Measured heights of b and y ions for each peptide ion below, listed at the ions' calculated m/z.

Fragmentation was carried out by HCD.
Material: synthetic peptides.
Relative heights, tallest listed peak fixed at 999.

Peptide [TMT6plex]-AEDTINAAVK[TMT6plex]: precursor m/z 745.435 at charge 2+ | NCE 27
301.207 300 b(1)
376.276 979 y(1)
430.250 310 b(2)
475.344 360 y(2)
545.277 999 b(3)
546.381 260 y(3)
617.418 180 y(4)
646.325 250 b(4)
731.461 410 y(5)
759.409 270 b(5)
844.545 120 y(6)
873.452 140 b(6)
944.489 160 b(7)
945.593 490 y(7)
1015.526 170 b(8)
1060.620 90 y(8)
1114.594 230 b(9)
1189.663 110 y(9)

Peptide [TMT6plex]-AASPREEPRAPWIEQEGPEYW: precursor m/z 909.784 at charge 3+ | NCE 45
205.097 999 y(1)
301.207 829 b(1)
356.719 320 b(5) 2+
368.160 460 y(2)
372.244 759 b(2)
421.240 150 b(6) 2+
459.276 979 b(3)
485.761 639 b(7) 2+
534.288 80 b(8) 2+
594.256 40 y(4)
612.338 280 b(9) 2+
647.857 60 b(10) 2+
696.383 120 b(11) 2+
789.423 170 b(12) 2+
841.473 110 b(6)
845.965 60 b(13) 2+
910.486 270 b(14) 2+
970.516 310 b(7)
1039.037 80 b(16) 2+
1067.568 120 b(8)

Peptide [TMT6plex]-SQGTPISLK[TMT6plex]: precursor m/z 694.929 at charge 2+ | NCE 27
317.202 310 b(1)
376.276 490 y(1)
445.261 310 b(2)
489.360 180 y(2)
502.282 150 b(3)
576.392 400 y(3)
603.330 999 b(4)
786.529 839 y(5)
813.467 210 b(6)
887.576 60 y(6)
900.499 90 b(7)
944.598 150 y(7)
1013.583 140 b(8)
1072.656 110 y(8)

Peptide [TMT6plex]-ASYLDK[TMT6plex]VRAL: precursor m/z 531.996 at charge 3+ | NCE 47
132.102 190 y(1)
203.139 120 y(2)
301.207 549 b(1)
359.240 190 y(3)
388.239 999 b(2)
408.287 470 y(5) 2+
458.309 150 y(4)
465.800 50 y(6) 2+
522.342 20 y(7) 2+
551.303 939 b(3)
568.839 549 b(6) 2+
603.874 60 y(8) 2+
618.374 130 b(7) 2+
647.390 130 y(9) 2+
664.387 230 b(4)
779.414 689 b(5)
815.566 70 y(5)
930.593 100 y(6)
1043.677 50 y(7)

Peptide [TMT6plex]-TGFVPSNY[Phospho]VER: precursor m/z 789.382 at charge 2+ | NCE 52
175.119 919 y(1)
304.162 190 y(2)
331.218 370 b(1)
388.239 879 b(2)
403.230 70 y(3)
535.308 999 b(3)
634.376 320 b(4)
646.260 20 y(4)
731.429 10 b(5)
760.303 10 y(5)
818.461 30 b(6)
932.504 20 b(7)
944.387 30 y(7)

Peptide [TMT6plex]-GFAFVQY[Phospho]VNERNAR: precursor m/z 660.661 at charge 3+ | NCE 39
175.119 769 y(1)
246.156 250 y(2)
258.654 709 y(4) 2+
287.192 220 b(1)
323.175 270 y(5) 2+
360.199 340 y(3)
380.196 440 y(6) 2+
429.731 310 y(7) 2+
434.260 260 b(2)
505.297 869 b(3)
516.300 60 y(4)
551.245 50 y(8) 2+
615.275 40 y(9) 2+
645.343 20 y(5)
652.366 999 b(4)
664.809 70 y(10) 2+
738.343 60 y(11) 2+
751.434 330 b(5)
759.386 40 y(6)
773.862 50 y(12) 2+
810.892 20 b(11) 2+
847.396 30 y(13) 2+
858.454 30 y(7)
867.914 50 b(12) 2+
879.493 170 b(6)
903.432 70 b(13) 2+
1101.484 30 y(8)
1122.522 30 b(7)
1221.591 10 b(8)
1229.542 20 y(9)

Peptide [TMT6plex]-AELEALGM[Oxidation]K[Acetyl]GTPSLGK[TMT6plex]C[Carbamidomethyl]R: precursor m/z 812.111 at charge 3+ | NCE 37
175.119 200 y(1)
301.207 290 b(1)
335.150 70 y(2)
346.707 20 y(3) 2+
375.218 80 y(4) 2+
430.250 549 b(2)
431.760 100 y(5) 2+
475.276 20 y(6) 2+
523.803 999 y(7) 2+
543.334 290 b(3)
574.326 120 y(8) 2+
602.837 140 y(9) 2+
672.377 699 b(4)
687.890 170 y(10) 2+
692.407 20 y(3)
743.414 849 b(5)
749.429 140 y(4)
761.408 20 y(11) 2+
846.460 30 y(13) 2+
856.498 410 b(6)
862.513 60 y(5)
881.979 20 y(14) 2+
913.519 320 b(7)
949.545 60 y(6)
1046.598 559 y(7)
1060.555 50 b(8)
1130.608 30 b(17) 2+
1147.646 60 y(8)
1204.667 190 y(9)
1374.772 60 y(10)

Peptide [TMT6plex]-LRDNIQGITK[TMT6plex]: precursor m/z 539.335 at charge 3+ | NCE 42
250.181 90 b(2) 2+
307.695 539 b(3) 2+
343.254 120 b(1)
364.716 430 b(4) 2+
376.276 569 y(1)
421.258 80 b(5) 2+
477.323 999 y(2)
485.288 250 b(6) 2+
499.355 50 b(2)
513.798 290 b(7) 2+
570.340 50 b(8) 2+
590.407 150 y(3)
614.382 80 b(3)
620.864 40 b(9) 2+
647.429 589 y(4)
728.425 130 b(4)
775.488 130 y(5)
841.509 60 b(5)
888.572 10 y(6)
969.568 40 b(6)
1002.615 30 y(7)
1026.589 90 b(7)
1139.673 20 b(8)

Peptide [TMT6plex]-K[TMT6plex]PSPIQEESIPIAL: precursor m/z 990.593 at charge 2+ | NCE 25
203.139 20 y(2)
413.276 629 y(4)
526.360 20 y(5)
587.428 80 b(1)
619.879 30 b(7) 2+
684.400 90 b(8) 2+
727.916 500 b(9) 2+
771.513 10 b(3)
784.458 999 b(10) 2+
832.985 60 b(11) 2+
889.527 210 b(12) 2+
925.045 140 b(13) 2+
1367.793 10 b(8)
1454.826 20 b(9)
1567.910 140 b(10)